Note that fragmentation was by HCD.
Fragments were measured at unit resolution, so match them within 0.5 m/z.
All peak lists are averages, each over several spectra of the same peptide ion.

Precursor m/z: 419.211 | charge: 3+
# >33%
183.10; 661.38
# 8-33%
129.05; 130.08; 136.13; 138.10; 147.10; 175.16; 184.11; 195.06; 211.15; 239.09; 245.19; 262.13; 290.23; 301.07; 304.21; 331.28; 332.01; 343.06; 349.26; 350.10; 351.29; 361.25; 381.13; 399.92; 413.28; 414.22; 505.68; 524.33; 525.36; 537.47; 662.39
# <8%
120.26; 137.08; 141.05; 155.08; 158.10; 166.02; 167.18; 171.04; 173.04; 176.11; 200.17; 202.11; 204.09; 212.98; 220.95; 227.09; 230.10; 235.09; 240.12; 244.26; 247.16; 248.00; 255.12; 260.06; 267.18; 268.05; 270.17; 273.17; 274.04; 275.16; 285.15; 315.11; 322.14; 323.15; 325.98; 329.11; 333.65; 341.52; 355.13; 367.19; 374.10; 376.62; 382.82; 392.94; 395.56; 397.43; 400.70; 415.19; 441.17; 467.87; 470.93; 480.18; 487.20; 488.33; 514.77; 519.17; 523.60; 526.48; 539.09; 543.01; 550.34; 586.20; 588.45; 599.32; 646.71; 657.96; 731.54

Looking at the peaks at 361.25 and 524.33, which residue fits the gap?
The residue matching the gap of 163.08 is tyrosine (Y), residue mass 163.06.

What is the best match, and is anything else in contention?
QVETHHYVSR 99%

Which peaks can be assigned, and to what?
* 136.13 = imm. Y
* 175.16 = y1
* 200.17 = a2
* 211.15 = b2-NH3
* 245.19 = y2-NH3 or b6 3+
* 262.13 = y2
* 331.28 = y5 2+
* 361.25 = y3
* 399.92 = y6 2+
* 413.28 = prec-H2O 3+
* 524.33 = y4
* 661.38 = y5
* 662.39 = y5 M+1

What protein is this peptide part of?
Oil body-associated protein 2A (OBAP2A, B4FFK9), residues 70 to 79.